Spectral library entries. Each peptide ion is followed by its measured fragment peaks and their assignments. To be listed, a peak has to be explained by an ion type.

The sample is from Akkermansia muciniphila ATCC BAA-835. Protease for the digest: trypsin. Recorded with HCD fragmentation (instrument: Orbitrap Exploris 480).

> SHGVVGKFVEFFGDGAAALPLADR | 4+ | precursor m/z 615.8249
102.0552 = 3 E immonium
110.0714 = 11 H immonium
120.0805 = 9 F immonium
175.1193 = 9 y1
225.0986 = 7 b2
286.1642 = 23 y5++
361.1847 = 6 y3
381.1940 = 5 b4
474.2685 = 6 y4
480.2597 = 7 b5
571.3196 = 100 y5
594.3193 = 5 b11++
611.3100 = 4 prec-H2O++++
684.3978 = 7 y6
753.8813 = 5 b14++
755.4391 = 7 y7
782.3779 = 19 b15++
817.9006 = 24 b16++
853.4165 = 12 b17++
889.4617 = 5 y17-H2O++
How sure: 0.99